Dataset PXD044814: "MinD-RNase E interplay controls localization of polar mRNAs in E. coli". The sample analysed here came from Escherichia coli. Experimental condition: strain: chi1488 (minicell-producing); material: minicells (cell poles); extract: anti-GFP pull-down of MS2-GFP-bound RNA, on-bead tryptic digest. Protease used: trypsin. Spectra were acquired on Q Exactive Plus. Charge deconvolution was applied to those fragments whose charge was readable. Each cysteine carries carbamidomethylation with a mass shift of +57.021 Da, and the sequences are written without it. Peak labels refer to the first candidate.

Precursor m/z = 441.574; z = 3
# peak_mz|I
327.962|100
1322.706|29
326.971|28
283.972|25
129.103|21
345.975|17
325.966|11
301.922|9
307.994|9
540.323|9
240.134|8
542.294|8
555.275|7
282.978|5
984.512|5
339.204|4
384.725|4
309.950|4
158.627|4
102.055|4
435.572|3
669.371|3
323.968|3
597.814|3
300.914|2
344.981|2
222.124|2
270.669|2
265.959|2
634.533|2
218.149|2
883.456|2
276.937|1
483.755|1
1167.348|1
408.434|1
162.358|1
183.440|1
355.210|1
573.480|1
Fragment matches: 102.06 (imm(E)) | 129.10 (y1-H2O) | 218.15 (y2) | 222.12 (b2-H2O) | 240.13 (b2) | 270.67 (y5++) | 339.20 (b3) | 355.21 (y3) | 384.73 (y7++) | 435.57 (p-H2O+++) | 483.76 (y9-H2O++) | 540.32 (y5) | 542.29 (y10++) | 555.28 (b5) | 669.37 (y6) | 883.46 (y8) | 984.51 (y9) | 1322.71 (p)
Proposed sequence: (-17.03)-QKVTDVEGKHAK
Probability correct: 99%
Competing matches: nothing close
Molecular formula: C57H95N17O19 | Explained intensity: 33% | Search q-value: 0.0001 | Organism: Escherichia coli | Precursor neutral mass: 1321.700 Da | Residues whose order the peaks leave open: Q1-K2, G8-K9, A11-K12